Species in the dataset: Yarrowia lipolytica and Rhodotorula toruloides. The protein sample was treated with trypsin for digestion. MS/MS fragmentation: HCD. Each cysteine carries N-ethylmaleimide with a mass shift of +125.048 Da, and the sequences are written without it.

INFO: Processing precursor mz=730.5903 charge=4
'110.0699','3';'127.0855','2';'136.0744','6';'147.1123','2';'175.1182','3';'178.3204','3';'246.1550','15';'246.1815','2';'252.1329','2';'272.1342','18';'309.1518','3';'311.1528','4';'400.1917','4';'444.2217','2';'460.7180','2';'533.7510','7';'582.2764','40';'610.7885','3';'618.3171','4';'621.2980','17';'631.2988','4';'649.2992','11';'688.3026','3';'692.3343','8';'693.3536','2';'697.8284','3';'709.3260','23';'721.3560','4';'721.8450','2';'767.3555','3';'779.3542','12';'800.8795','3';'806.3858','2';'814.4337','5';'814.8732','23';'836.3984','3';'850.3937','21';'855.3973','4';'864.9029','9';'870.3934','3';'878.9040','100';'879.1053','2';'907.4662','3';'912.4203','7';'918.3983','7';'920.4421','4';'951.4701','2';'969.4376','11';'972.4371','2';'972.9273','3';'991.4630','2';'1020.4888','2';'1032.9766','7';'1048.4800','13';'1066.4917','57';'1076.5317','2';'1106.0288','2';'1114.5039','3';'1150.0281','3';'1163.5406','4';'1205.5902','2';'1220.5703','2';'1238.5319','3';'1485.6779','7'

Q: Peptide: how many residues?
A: Residue count: 28.

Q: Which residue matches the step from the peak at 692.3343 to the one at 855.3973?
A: A difference of 163.0630 is observed; it matches tyrosine (Y), residue mass 163.0633.

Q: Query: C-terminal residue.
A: R, arginine.

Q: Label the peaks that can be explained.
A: 175.1182: y1; 246.1550: y2; 621.2980: y5; 311.1528: y5²⁺; 692.3343: y6; 855.3973: y7; 912.4203: y8; 1066.4917: y10; 533.7510: y10²⁺; 1163.5406: y11; 582.2764: y11²⁺; 1220.5703: y12; 610.7885: y12²⁺; 272.1342: b2; 400.1917: b4; 709.3260: b7; 806.3858: b8; 969.4376: b9; 649.2992: b12²⁺; 697.8284: b13²⁺; 779.3542: b14²⁺; 814.8732: b15²⁺; 850.3937: b16²⁺; 878.9040: b17²⁺; 1032.9766: b21²⁺; 1114.5039: b22²⁺; 1150.0281: b23²⁺; 1048.4800: y10-H2O; 870.3934: b17-NH3²⁺; 252.1329: int(GPP); 136.0744: Y immonium

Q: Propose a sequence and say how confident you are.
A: RN[Deamidated]GAPPDPYGRDPYAAGPPGGYAPYDAR [secure]

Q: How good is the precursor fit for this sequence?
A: Computed m/z 730.5916, giving -1.8 ppm error.